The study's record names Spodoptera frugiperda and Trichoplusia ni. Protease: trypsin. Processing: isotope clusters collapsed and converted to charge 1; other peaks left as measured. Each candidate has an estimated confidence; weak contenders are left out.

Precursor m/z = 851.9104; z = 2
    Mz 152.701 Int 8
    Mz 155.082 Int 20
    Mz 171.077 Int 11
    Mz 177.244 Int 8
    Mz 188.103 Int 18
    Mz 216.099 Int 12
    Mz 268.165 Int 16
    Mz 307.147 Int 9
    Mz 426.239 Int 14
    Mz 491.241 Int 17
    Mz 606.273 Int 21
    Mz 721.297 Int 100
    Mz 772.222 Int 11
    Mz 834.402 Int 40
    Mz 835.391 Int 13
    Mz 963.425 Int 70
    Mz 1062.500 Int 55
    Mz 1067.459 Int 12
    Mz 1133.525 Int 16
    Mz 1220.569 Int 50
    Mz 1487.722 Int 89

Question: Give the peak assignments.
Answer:
491.241	y4+
606.273	y5+ +D
721.297	y6+ +N[Deamidated]
963.425	y8+ +EI
1062.500	y9+ +V
1133.525	y10+ +A
1220.569	y11+ +S
1487.722	y14+ +PGL
216.099	b2+ +NT
188.103	a2+
155.082	internal PG
268.165	internal PGL

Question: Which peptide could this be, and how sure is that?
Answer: NTPGLSAVEIN[Deamidated]DEQSK [firm]

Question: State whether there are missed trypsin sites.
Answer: No, none.